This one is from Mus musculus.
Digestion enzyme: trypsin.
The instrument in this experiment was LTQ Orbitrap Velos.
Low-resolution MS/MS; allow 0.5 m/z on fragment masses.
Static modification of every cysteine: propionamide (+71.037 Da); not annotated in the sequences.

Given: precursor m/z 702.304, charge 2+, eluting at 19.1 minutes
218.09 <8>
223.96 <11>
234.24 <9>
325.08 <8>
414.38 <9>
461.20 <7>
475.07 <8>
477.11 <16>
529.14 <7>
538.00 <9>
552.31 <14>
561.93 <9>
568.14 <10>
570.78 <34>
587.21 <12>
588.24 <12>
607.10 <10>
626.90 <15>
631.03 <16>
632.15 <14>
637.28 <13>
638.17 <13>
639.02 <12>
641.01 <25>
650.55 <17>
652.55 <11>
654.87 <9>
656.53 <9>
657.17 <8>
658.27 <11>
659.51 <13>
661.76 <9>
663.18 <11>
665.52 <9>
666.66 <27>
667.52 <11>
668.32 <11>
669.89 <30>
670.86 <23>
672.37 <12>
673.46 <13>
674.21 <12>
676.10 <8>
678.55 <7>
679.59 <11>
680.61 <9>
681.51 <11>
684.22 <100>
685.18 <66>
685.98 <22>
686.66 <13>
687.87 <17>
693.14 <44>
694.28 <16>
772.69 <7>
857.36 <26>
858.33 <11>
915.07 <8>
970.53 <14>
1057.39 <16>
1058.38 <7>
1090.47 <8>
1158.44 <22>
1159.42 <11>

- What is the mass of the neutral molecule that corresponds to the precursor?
  1402.593 Da, calculated as (m/z − 1.00728) × 2.

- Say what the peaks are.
  234.24 -> y2; 607.10 -> y5; 857.36 -> y7; 970.53 -> y8; 1057.39 -> y9; 1158.44 -> y10; 461.20 -> y4-NH3; 676.10 -> y6-H2O; 570.78 -> y10-H2O 2+; 218.09 -> a2; 693.14 -> parent-H2O 2+; 858.33 -> y7 iso1; 1058.38 -> y9 iso1; 1159.42 -> y10 iso1

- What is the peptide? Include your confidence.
  ACTSLYSEEDSK - 99%